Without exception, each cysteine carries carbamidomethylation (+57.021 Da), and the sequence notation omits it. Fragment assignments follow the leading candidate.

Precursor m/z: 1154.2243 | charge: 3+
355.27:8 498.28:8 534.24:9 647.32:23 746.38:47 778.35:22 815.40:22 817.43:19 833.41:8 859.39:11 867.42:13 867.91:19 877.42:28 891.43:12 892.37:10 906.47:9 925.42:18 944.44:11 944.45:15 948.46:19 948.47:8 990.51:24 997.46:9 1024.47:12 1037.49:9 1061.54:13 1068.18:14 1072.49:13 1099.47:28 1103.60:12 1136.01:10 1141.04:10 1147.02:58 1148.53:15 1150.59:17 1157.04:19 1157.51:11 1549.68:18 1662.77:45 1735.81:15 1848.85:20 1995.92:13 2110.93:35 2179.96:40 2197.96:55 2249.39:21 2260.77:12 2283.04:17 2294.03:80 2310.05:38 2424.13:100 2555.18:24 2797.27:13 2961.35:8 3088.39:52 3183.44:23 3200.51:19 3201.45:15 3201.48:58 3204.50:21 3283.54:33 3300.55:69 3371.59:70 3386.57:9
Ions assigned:
906.47: y8
1150.59: y10
815.40: b8
944.44: b9
1072.49: b10
1549.68: b14
1662.77: b15
1848.85: b17
1995.92: b18
2110.93: b19
2197.96: b20
2424.13: b22
2555.18: b23
2797.27: b25
3088.39: b27
3201.48: b28
3300.55: b29
3371.59: b30
2179.96: b20-H2O
2294.03: b21-NH3
3183.44: b28-H2O
3283.54: b29-NH3
1148.53: precursor-NH3+++
Suggested sequence: VLGIDEGMEQFDTNLADFDSIIMNQYQLVAA
Confidence in the match: near certain
Formula: C152H234N36O52S2 | Theoretical neutral mass: 3459.6214 Da | Share of listed intensity explained: 54% | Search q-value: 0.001 | Protein match: Uncharacterized protein (A0A6M4B9T0) | Residues: 341-371 | Observed mass: 3459.651 Da | Peptide ends: one end was not made by the enzyme | Order not shown by the fragments: V1-M8, F11-N14, A16-D17, N24-Q25, Y26-Q27

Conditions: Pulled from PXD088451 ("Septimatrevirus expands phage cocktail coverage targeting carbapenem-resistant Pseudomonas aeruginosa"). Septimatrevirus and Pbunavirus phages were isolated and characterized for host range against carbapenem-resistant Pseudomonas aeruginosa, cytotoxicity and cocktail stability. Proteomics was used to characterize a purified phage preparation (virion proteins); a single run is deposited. Proteolysis: trypsin. What were the spectra measured on? timsTOF HT.